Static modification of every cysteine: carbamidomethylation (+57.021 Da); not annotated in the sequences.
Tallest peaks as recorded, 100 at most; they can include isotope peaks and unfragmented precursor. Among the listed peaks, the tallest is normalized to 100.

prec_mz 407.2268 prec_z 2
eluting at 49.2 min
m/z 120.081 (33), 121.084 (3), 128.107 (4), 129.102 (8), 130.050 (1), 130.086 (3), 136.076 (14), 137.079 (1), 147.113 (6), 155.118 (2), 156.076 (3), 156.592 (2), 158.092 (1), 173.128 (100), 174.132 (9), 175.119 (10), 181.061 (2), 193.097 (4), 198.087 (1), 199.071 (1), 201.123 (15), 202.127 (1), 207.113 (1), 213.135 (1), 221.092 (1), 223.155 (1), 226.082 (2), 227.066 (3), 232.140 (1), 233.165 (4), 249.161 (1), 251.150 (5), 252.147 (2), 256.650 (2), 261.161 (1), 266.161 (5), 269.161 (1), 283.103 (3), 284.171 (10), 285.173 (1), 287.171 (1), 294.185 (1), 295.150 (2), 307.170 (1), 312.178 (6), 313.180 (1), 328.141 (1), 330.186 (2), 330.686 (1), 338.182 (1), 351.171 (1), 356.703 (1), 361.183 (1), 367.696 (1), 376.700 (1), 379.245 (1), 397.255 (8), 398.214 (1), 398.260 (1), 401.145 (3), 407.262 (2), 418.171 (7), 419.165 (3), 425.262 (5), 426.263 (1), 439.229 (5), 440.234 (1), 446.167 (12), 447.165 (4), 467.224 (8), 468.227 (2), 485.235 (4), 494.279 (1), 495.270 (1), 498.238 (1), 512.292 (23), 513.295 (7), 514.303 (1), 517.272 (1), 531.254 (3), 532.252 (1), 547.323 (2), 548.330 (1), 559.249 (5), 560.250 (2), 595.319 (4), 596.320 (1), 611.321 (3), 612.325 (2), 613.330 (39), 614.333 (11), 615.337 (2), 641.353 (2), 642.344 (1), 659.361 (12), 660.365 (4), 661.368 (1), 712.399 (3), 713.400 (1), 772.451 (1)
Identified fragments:
y1 +K: 147.113
y2 +H: 284.171
y3 +L: 397.255
y5 +TD: 613.330
y5++: 307.170
y6 +V: 712.399
y6++: 356.703
b2 +TV: 201.123
y1-H2O: 129.102
y1-NH3: 130.086
y2-H2O: 266.161
y3-H2O: 379.245
y5-H2O: 595.319
a2: 173.128
internal-LH-CO: 223.155
internal-LH: 251.150
internal-TDLH: 467.224
a2 isotope: 174.132
b2 isotope: 202.127
y2 isotope: 285.173
y3 isotope: 398.260
internal-TDLH isotope: 468.227
y5-H2O isotope: 596.320
y5 isotope: 614.333
y5 2nd isotope: 615.337
y6 isotope: 713.400
Best candidate: TVTDLHK
Match probability: 0.99
Modified residues: none
Theoretical neutral mass: 812.4392 Da
Mass error: -0.2 ppm
Matched intensity: 50%
Backbone bonds with an ion: 5 of 6
Protein match: B30.2/SPRY domain-containing protein (si:ch211-14a17.10, A0A8P4GA14)
Species: Dicentrarchus labrax
Precursor neutral mass: 812.439 Da
Specificity: one end was not made by the enzyme

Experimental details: The biological material was derived from Dicentrarchus labrax. Conditions of this sample: material: blood serum. The digestion used trypsin. Acquired on Orbitrap Exploris 480.